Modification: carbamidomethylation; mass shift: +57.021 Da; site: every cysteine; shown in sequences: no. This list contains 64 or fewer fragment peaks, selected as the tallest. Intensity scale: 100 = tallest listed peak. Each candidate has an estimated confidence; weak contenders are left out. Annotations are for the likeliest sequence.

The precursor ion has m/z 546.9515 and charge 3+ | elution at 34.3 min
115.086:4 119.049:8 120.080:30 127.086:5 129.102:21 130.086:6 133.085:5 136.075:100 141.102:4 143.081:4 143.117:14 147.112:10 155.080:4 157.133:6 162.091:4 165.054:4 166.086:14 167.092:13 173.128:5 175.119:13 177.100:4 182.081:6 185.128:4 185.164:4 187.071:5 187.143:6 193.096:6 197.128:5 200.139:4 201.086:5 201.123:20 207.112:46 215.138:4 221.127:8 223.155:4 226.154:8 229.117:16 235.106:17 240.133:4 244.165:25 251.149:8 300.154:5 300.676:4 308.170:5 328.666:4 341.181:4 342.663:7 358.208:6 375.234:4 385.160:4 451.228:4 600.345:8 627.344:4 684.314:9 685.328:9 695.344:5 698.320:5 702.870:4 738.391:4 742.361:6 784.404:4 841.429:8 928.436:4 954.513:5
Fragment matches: y_1 (147.112); y_6 (742.361); y_7 (841.429); y_8 (954.513); y_12++ (702.870); b_2 (235.106); b_6 (685.328); y_1-H2O (129.102); y_1-NH3 (130.086); y_2-H2O (200.139); y_2-NH3 (201.123); a_2 (207.112); int. AELH (451.228); Imm-F (120.080)
Peptide call: FSAELHLVHWNSAK
Posterior probability: 90%
Calculated mass: 1637.8314 Da | Precursor mass error: +0.8 ppm | Intensity explained: 32% | Cleavages seen: 5 of 13 | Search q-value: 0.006

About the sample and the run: Digestion of the proteins employed trypsin. Peptide fragmentation: HCD.